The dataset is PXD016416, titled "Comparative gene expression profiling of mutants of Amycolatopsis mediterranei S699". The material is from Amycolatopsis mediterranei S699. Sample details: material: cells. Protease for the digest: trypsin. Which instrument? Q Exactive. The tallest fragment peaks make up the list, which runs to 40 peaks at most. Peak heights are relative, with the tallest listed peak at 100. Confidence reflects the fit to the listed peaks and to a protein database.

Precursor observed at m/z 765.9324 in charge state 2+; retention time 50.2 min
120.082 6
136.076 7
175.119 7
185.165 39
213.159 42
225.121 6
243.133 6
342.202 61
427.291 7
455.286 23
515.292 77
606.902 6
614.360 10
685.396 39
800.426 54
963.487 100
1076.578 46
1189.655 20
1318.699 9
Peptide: LVELLYDAVPAATR
Probability: 0.99
Other candidates: none
Modified residues: none; Calculated monoisotopic mass: 1529.8453 Da; Explained intensity: 98%; Cleavages seen: 9 of 13; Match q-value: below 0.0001; Protein match: Ribosomal RNA small subunit methyltransferase H (rsmH, A0A9R0UBN4); Protein positions: 186-199; Protein's organism: Amycolatopsis mediterranei; Precursor neutral mass: 1529.850 Da; Stretches of unproven order: L1-V2, P10-T13
Peak identities: 136.076 imm. Y | 175.119 y1+ | 185.165 a2+ | 213.159 b2+ | 225.121 int. EL-H2O | 243.133 int. EL | 342.202 b3+ | 427.291 a4+ | 455.286 b4+ | 515.292 y5+ | 614.360 y6+ | 685.396 y7+ | 800.426 y8+ | 963.487 y9+ | 1076.578 y10+ | 1189.655 y11+ | 1318.699 y12+